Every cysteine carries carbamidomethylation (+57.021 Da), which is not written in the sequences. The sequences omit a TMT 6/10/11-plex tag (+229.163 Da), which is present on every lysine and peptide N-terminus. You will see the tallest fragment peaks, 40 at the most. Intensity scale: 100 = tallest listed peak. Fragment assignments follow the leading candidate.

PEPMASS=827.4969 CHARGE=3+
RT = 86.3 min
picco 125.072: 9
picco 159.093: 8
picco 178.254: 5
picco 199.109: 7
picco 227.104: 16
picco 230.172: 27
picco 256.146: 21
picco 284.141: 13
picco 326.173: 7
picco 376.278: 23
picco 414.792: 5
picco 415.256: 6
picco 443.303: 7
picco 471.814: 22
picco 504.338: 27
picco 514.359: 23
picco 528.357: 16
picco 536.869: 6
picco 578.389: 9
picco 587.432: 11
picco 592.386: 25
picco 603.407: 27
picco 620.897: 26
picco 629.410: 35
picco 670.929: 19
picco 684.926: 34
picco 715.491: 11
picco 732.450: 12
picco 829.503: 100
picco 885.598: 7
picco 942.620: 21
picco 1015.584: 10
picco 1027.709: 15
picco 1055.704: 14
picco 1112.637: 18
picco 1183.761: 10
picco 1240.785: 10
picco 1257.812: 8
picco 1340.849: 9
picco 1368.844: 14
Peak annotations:
y1: 376.278
y2: 504.338
y3: 603.407
y4: 732.450
y5: 829.503
y5^2: 415.256
y6: 1015.584
y7: 1112.637
b1: 587.432
b2: 715.491
b3^2: 414.792
b4: 885.598
b4^2: 443.303
b5: 942.620
b5^2: 471.814
b6: 1055.704
b6^2: 528.357
b7: 1183.761
b7^2: 592.386
b8: 1240.785
b8^2: 620.897
b9: 1368.844
b9^2: 684.926
a6: 1027.709
a9: 1340.849
internal PE-CO: 199.109
internal PE: 227.104
internal PW-CO: 256.146
internal PW: 284.141
internal PEV: 326.173
imm W: 159.093
intact tag: 230.172
Matches:
* KQLGGIQGQPWPEVQK	confident
Modifications: only the fixed ones
Elemental formula: C105[13C]12H189N26[15N]3O29
Monoisotopic mass: 2479.4520 Da
Matched intensity: 84%
Bond coverage: 15 of 15
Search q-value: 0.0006
Neutral mass: 2479.469 Da
Residues whose order the peaks leave open: none

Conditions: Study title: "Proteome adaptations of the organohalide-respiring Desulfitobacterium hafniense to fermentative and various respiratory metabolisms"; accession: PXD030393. The sample is from Desulfitobacterium hafniense DCB-2. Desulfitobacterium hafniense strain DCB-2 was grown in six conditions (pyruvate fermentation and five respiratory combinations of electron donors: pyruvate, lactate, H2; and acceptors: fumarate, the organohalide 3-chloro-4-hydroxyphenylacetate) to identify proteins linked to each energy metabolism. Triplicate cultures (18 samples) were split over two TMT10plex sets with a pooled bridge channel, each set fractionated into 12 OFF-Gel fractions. Sample details: strain: DCB-2; material: cells; extract: OFF-Gel peptide fraction; fraction: 11. Peptides were generated by digestion with trypsin. Instrument used: Orbitrap Fusion Lumos. Fragmentation used: HCD.